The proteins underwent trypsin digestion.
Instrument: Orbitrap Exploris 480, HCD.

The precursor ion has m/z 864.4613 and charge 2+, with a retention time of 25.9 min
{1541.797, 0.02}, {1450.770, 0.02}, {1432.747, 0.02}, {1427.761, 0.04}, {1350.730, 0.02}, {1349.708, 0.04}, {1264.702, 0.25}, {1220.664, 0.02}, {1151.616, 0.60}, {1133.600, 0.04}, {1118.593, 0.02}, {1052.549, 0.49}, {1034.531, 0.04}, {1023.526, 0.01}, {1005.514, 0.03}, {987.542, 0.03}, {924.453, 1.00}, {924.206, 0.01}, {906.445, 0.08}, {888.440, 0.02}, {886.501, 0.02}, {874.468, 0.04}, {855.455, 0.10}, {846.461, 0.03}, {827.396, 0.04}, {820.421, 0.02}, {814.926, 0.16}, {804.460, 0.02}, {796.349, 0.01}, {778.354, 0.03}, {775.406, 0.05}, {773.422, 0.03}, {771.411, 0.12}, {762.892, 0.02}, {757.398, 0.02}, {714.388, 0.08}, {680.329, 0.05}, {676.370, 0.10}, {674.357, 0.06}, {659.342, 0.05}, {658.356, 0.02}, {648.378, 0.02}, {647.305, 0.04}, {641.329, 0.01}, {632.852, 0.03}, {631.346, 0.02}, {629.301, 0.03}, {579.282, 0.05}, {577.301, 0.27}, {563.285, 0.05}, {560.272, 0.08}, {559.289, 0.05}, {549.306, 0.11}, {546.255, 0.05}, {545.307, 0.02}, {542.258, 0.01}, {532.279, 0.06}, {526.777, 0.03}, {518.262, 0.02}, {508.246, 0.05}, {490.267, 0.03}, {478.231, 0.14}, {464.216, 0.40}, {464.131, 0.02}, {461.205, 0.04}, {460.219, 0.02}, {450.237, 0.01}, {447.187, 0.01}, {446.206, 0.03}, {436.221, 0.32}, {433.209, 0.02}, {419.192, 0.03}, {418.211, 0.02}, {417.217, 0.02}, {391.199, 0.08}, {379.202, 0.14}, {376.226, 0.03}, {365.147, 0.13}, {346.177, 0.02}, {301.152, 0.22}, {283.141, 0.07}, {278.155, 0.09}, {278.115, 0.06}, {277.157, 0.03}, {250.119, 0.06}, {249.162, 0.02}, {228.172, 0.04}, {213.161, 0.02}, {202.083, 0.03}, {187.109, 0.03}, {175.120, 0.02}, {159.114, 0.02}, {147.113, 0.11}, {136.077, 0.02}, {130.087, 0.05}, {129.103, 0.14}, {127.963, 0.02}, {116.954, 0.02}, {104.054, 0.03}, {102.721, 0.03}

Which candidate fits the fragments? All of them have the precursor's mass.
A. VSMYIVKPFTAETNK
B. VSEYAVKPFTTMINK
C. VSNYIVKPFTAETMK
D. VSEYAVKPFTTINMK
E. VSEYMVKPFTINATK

C, peptide VSNYIVKPFTAETMK. b and y ions matched in the spectrum: 5 for A, 6 for B, 27 for C, 8 for D and 5 for E.

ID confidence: very high
Peak assignments:
147.113: y1
278.155: y2
379.202: y3
508.246: y4
579.282: y5
680.329: y6
827.396: y7
924.453: y8
1052.549: y9
526.777: y9++
1151.616: y10
1264.702: y11
632.852: y11++
1427.761: y12
714.388: y12++
1541.797: y13
771.411: y13++
814.926: y14++
187.109: b2
301.152: b3
464.216: b4
577.301: b5
676.370: b6
804.460: b7
1220.664: b11
1349.708: b12
1450.770: b13
129.103: y1-H2O
130.087: y1-NH3
906.445: y8-H2O
1034.531: y9-H2O
518.262: y9-NH3++
1133.600: y10-H2O
762.892: y13-NH3++
283.141: b3-H2O
446.206: b4-H2O
447.187: b4-NH3
559.289: b5-H2O
560.272: b5-NH3
658.356: b6-H2O
659.342: b6-NH3
1432.747: b13-H2O
159.114: a2
436.221: a4
549.306: a5
648.378: a6
855.455: p-H2O++
202.083: internal-SN
213.161: internal-IV
228.172: internal-VK
249.162: internal-YI-CO
250.119: internal-NY-CO
277.157: internal-YI
278.115: internal-NY
346.177: internal-PFT
365.147: internal-SNY
376.226: internal-YIV
391.199: internal-NYI
417.217: internal-PFTA
478.231: internal-SNYI
490.267: internal-NYIV
546.255: internal-PFTAE
647.305: internal-PFTAET
104.054: imm. M
136.077: imm. Y